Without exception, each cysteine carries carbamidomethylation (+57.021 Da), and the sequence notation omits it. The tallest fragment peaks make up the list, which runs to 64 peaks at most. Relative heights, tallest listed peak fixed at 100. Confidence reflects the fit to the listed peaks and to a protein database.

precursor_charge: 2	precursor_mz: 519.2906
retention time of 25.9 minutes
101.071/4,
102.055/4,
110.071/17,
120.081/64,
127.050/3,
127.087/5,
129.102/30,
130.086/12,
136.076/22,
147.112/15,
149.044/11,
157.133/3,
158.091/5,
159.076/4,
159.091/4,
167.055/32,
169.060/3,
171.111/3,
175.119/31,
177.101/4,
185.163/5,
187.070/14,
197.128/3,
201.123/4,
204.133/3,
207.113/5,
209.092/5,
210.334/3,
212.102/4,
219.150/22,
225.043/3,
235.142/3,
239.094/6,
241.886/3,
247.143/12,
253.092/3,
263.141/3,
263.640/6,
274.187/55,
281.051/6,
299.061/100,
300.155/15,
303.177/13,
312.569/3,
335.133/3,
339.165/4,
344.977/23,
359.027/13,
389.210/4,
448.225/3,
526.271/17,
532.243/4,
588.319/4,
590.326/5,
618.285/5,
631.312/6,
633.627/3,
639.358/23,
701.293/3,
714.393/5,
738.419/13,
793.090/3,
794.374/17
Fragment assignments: 102.055 a(1) | 110.071 immonium H | 158.091 y(1)-NH3 | 159.076 a(2) | 169.060 b(2)-H2O | 175.119 y(1) | 187.070 b(2) | 263.640 y(4)^2+ | 274.187 y(2) | 300.155 b(3) | 389.210 y(3) | 526.271 y(4) | 639.358 y(5) | 738.419 y(6)
Top hit: EGLVLHDVR [99%]
PTMs: none; Formula: C45H76N14O14; Calculated mass: 1036.5665 Da; Matched intensity: 29%; Bond coverage: 7 of 8; From protein: Amine oxidase (PTTT1_LOCUS13067, A0A8J9T229); Protein positions: 36-44; Species: Phaeodactylum tricornutum; Neutral mass: 1036.567 Da; Order taken from the database: E1-G2

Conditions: Derived from Phaeodactylum tricornutum. Sample details: strain: Pt1 CCMP2561; material: cells; time: 7 days. Enzymatic digestion was performed using trypsin. The mass spectrometer used was Q Exactive HF, with HCD as the fragmentation method.